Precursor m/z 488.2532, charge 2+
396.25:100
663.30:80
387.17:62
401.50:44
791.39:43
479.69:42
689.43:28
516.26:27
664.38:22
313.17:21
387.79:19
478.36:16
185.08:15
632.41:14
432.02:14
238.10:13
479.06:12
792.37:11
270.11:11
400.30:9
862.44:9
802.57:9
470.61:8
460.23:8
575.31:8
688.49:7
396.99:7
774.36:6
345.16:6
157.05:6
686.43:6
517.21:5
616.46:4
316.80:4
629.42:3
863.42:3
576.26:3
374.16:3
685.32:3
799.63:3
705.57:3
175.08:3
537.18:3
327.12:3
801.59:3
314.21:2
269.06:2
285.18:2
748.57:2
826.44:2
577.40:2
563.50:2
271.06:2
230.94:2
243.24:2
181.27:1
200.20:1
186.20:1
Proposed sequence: LAQFDYGR[Label:13C(6)] [0.99]
Share of listed intensity explained: 62% | Bond coverage: 6 of 7
Interpreted peaks:
157.05,a2+
185.08,b2+
238.10,y2+
285.18,a3+
313.17,b3+
387.17,y6-H2O++
396.25,y6++
432.02,y7++
460.23,b4+
479.06,p-H2O++
516.26,y4+
517.21,y4+ M+1
575.31,b5+
576.26,b5+ M+1
663.30,y5+
664.38,y5+ M+1
774.36,y6-NH3+
791.39,y6+
792.37,y6+ M+1
862.44,y7+
863.42,y7+ M+1

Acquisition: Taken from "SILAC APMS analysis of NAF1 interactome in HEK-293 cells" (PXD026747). The biological source of the sample is Homo sapiens. Sample conditions: strain: Flp-In T-REx 293; material: cells; time: 3 h induction. Enzyme used for proteolysis: trypsin. Acquisition was done on LTQ Orbitrap Elite. Low-resolution MS/MS; allow 0.5 m/z on fragment masses.